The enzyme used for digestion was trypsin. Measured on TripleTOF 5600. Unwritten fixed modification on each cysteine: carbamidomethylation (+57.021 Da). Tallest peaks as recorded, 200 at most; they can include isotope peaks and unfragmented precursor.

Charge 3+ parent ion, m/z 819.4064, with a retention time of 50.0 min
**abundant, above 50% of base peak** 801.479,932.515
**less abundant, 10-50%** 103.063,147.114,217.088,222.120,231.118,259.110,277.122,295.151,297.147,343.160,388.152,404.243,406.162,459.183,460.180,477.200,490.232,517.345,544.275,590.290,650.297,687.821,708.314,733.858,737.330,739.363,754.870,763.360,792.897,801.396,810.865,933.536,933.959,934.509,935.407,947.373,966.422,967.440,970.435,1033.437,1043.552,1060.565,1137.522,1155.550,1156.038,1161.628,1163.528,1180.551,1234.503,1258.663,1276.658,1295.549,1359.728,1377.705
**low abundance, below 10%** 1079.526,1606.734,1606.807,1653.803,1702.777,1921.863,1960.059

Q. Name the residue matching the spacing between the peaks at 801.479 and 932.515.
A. A residue mass of 131.040, that of methionine (M), matches the observed gap of 131.036.

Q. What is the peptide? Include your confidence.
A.
  EFEAIFNDLTDTQMANVISAVK: 99%

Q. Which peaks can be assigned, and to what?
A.
932.515	y9
801.479	y8
1276.658	y12
388.152	b3-H2O
477.200	b4
459.183	b4-H2O
406.162	b3
277.122	b2
404.243	y4
590.290	b5
966.422	b8
1377.705	y13
1060.565	y10
147.114	y1
490.232	int. IFND
933.959	y17^2
1155.550	y21-NH3^2
1161.628	y11
1163.528	b10-NH3
259.110	b2-H2O
343.160	int. NDL
1043.552	y10-NH3
1180.551	b10
1258.663	y12-H2O
1921.863	b17-H2O
1079.526	b9

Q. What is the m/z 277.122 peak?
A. The ion observed at m/z 277.122 is b2. It represents the first 2 residues (EF), charge 1+.

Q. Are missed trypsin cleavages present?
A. No missed sites.

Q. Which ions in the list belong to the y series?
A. y1, y4, y8, y9, y10, y11, y12, y13 and y17.

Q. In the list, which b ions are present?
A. b2, b3, b4, b5, b8, b9 and b10.